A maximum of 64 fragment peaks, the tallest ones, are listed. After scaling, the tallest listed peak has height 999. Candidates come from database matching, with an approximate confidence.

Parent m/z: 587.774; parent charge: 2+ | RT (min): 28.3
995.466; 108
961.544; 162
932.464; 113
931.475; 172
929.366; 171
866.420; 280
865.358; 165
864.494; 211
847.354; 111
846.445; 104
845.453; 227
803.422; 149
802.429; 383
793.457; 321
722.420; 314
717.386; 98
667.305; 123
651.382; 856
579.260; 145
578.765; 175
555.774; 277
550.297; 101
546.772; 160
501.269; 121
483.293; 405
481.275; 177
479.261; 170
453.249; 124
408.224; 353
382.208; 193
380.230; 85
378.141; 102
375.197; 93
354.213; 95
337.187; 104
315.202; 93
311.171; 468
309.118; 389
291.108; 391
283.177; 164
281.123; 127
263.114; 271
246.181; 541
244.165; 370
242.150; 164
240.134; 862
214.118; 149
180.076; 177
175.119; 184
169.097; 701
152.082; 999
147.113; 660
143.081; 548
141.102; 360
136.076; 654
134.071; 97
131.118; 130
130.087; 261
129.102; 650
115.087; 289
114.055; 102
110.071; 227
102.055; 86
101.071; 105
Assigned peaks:
147.113 y1 +K
246.181 y2 +V
866.420 y8
995.466 y9 +E
180.076 b1 +[+42.0106]-H
309.118 b2 +E
667.305 b6
929.366 b8 +M[+15.9949]D
129.102 y1-H2O
130.087 y1-NH3
501.269 y5-CH4SO
802.429 y8-CH4SO
931.475 y9-CH4SO
291.108 b2-H2O
378.141 b3-H2O
152.082 a1
281.123 a2
555.774 precursor-CH4SO(2+)
578.765 precursor-H2O(2+)
579.260 precursor-NH3(2+)
102.055 imm. E
110.071 imm. H
Top candidate: [+42.0106]-HESTLGM[+15.9949]DVK (85%)
Formula: C48H79N13O19S; Intensity explained: 38%; Bond coverage: 5 of 9; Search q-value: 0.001; Observed mass: 1173.533 Da; Residues whose order the peaks leave open: S3-G6, M7-D8

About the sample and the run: Species: Drosophila melanogaster. The proteins were cleaved with trypsin. MS instrument: Q Exactive | fragmentation: HCD.